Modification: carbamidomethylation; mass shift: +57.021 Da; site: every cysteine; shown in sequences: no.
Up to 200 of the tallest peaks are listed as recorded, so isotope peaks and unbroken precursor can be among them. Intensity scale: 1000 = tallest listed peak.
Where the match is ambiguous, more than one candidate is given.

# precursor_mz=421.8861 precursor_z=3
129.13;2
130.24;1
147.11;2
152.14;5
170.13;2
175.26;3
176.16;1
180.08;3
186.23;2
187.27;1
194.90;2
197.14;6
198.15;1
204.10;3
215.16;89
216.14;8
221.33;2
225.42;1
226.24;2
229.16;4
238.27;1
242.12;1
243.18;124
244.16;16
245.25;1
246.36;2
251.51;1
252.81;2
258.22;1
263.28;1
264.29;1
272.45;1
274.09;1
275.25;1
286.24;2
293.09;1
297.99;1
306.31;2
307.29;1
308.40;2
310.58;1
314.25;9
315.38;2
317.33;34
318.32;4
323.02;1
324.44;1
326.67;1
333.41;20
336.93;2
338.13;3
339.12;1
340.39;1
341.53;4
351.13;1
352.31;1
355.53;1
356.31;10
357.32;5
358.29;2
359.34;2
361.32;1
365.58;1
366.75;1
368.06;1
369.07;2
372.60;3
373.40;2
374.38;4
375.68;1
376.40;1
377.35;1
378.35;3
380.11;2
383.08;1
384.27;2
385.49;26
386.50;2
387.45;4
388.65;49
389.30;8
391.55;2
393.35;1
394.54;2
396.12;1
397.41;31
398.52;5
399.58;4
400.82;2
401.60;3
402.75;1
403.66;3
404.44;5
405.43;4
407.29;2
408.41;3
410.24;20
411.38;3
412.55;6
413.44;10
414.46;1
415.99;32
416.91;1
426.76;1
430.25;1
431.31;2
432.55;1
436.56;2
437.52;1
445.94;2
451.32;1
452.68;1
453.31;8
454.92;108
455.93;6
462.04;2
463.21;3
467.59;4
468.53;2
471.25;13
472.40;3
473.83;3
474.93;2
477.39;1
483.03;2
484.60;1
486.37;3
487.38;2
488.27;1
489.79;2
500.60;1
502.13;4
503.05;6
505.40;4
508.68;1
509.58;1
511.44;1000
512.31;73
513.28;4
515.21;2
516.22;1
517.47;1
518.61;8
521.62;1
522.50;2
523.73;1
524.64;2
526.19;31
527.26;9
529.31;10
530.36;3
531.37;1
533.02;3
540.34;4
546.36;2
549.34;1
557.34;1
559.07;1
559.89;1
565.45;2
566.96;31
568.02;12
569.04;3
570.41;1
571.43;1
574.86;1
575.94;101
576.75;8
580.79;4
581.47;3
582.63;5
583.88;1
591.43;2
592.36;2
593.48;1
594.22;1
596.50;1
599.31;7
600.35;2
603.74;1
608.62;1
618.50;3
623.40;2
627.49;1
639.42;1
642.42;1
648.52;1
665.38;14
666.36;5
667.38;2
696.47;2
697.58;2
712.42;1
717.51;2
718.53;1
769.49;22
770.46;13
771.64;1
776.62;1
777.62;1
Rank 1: LEIDQPGHQAR - confident
Formula: C53H86N18O18; Error: -0.2 ppm; Explained intensity: 67%; Cleavages seen: 5 of 10; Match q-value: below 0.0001
Assigned peaks: 215.16 a2; 243.18 b2; 333.41 y6++; 397.41 y7++; 415.99 prec-H2O+++; 454.92 y8++; 511.44 y9++ or y4; 566.96 y10-H2O++; 575.94 y10++

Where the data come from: Sample species: Magallana gigas. Sample details: material: gill mitochondria; extract: phosphoprotein-enriched mitochondrial proteins. Protease: trypsin. The fragment scans are low resolution (about ±0.5 m/z).